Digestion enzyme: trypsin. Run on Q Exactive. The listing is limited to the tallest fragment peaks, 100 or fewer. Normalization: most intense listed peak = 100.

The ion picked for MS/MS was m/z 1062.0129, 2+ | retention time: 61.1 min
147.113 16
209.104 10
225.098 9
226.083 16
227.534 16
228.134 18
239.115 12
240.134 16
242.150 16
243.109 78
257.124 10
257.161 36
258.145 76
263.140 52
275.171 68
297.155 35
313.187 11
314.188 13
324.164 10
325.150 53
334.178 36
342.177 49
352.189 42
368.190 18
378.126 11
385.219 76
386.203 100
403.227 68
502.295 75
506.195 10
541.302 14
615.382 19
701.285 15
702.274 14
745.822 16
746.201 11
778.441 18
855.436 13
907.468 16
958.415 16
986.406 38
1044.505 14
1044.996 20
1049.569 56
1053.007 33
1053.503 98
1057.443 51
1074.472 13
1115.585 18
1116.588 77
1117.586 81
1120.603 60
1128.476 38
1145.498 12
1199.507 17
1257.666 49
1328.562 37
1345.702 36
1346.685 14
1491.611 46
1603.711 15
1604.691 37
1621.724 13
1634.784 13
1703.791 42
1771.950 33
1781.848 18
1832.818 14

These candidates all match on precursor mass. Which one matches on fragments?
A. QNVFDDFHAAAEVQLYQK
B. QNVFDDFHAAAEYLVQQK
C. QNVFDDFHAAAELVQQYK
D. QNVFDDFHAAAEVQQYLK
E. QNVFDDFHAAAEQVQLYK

Result: B, QNVFDDFHAAAEYLVQQK. Ion matches (b and y): 12 for A, 16 for B, 11 for C, 11 for D and 11 for E.

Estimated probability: 99%
Identified fragments:
y3-NH3	386.203
precursor-NH3²⁺	1053.503
b2	243.109
y3-H2O	385.219
y2-NH3	258.145
y4	502.295
y3	403.227
y2	275.171
y10	1120.603
y9	1049.569
b3-NH3	325.150
b9-NH3	1057.443
y11	1257.666
b3	342.177
b13-NH3	1491.611
b15-NH3	1703.791
b8-NH3	986.406
b10-NH3	1128.476
b12-NH3	1328.562
b14-NH3	1604.691
y2-H2O	257.161
precursor-H2O²⁺	1053.007
y5	615.382
y6	778.441
y15	1781.848
int. VQ	228.134
b11-NH3	1199.507
b13-H2O²⁺	745.822
y1	147.113
b2-NH3	226.083
b6-H2O	701.285
b14-H2O	1603.711
b6-NH3	702.274
a3	314.188
b14	1621.724
b9	1074.472
y14	1634.784
b10	1145.498
int. FDD	378.126
b3-H2O	324.164
int. QQ	257.124
int. HA	209.104
b2-H2O	225.098